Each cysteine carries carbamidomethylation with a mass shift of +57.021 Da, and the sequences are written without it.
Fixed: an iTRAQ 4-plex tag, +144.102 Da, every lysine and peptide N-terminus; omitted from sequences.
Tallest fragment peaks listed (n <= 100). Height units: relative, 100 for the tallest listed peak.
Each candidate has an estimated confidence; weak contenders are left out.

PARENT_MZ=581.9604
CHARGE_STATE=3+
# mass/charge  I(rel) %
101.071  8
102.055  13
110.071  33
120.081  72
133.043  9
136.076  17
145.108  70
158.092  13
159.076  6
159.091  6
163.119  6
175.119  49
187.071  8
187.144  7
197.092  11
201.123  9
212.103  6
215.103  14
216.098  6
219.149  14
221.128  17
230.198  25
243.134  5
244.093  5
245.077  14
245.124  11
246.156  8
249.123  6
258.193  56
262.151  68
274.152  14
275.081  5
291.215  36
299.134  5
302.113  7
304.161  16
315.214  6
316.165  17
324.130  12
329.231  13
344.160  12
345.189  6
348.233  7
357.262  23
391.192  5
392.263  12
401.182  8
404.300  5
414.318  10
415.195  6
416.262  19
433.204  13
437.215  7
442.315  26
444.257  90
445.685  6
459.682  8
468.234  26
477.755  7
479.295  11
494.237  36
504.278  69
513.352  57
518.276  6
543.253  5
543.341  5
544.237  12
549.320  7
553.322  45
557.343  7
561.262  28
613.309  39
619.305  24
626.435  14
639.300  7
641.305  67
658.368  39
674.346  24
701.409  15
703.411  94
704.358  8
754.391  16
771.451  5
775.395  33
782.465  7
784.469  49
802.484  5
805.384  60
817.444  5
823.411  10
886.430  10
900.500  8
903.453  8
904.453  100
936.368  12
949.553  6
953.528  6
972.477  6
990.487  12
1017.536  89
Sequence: EYGFISQTLQEER
Certainty: 99%
Other candidates: nothing close
Chemical formula: C74[13C]3H118N19[15N]O26; Monoisotopic mass: 1742.8597 Da; From protein: Transmembrane and coiled-coil domain protein 3 (Tmcc3, Q8R310); Position in protein: 318-330; Measured neutral mass: 1742.859 Da
Peak assignments:
120.081,immonium F
145.108,intact tag
641.305,b4
175.119,y1
613.309,a4
494.237,b3
775.395,y6
561.262,y4
674.346,y5
136.076,immonium Y
304.161,y2
754.391,b5
274.152,b1
158.092,y1-NH3
102.055,immonium E
433.204,y3
990.487,y8
544.237,y4-NH3
886.430,y7-NH3
823.411,b6-H2O
246.156,a1
101.071,immonium Q
903.453,y7
437.215,b2
972.477,y8-H2O
415.195,y3-H2O
543.253,y4-H2O

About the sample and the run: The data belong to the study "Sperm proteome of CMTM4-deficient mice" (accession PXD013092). Sample organism: Mus musculus. Sample details: material: sperm; itraq mix: Cmtm4 knockout and wild type. Proteins were subjected to digestion with trypsin. Measurements were performed with Q Exactive as the instrument.